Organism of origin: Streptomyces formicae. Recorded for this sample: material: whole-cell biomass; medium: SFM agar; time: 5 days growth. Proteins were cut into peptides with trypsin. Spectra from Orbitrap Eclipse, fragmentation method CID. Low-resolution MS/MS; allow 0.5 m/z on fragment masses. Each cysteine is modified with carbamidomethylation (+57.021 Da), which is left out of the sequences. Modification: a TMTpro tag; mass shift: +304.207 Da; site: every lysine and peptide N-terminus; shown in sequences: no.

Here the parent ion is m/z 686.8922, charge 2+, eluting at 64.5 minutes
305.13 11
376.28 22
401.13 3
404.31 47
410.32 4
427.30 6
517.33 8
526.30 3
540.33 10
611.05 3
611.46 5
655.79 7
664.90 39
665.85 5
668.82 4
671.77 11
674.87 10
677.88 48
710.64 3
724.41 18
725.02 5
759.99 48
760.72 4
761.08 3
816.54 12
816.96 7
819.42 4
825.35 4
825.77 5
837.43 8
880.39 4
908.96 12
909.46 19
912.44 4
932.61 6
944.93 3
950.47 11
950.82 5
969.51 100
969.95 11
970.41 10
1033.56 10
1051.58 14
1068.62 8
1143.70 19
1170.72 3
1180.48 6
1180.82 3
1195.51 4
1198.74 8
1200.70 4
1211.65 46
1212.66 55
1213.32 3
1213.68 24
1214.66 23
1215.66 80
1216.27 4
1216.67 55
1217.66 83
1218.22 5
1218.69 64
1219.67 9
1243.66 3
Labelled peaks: y2-NH3 305.13, a1 376.28, b1 404.31, p-H2O^2 677.88, y6 724.41, b6-H2O 819.42, b6 837.43, y8 912.44, b7-H2O 932.61, b7 950.47, y9 969.51, b8-H2O 1033.56, b8 1051.58, a9 1170.72, b9 1198.74
Sequence: VGSTTSLTFR
Assignment confidence: confident
Next best: none found
PTMs: only the fixed ones | Elemental formula: C54[13C]7H102N14[15N]2O19 | Theoretical neutral mass: 1371.7683 Da | Bonds covered: 7 of 9 | Protein match: Ring canal kelch-like protein (KY5_0169, A0A291Q108) | Protein's organism: Streptomyces formicae